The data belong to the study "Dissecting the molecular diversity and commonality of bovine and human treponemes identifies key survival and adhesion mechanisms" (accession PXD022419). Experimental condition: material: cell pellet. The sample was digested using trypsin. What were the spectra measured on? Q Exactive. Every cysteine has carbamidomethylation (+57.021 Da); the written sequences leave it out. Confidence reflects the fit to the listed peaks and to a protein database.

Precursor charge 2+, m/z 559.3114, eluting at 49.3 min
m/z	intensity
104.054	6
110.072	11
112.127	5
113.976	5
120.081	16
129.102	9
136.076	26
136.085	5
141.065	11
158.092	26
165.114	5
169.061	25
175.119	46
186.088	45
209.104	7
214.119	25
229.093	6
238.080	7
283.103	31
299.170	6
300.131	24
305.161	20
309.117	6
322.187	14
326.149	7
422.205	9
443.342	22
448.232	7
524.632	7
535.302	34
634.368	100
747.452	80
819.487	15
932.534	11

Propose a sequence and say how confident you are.
ANNALVNVFR - firm, 99%

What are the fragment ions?
imm F 120.081 | a2+ 158.092 | b2-NH3+ 169.061 | y1+ 175.119 | b2+ 186.088 | internal-VN 214.119 | internal-NN 229.093 | b3-NH3+ 283.103 | internal-NAL 299.170 | b3+ 300.131 | y2-NH3+ 305.161 | y2+ 322.187 | y4+ 535.302 | y5+ 634.368 | y6+ 747.452 | y8+ 932.534

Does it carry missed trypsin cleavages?
The peptide contains none.

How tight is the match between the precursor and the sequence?
The deviation from the calculated m/z of 559.3093 is +3.8 ppm.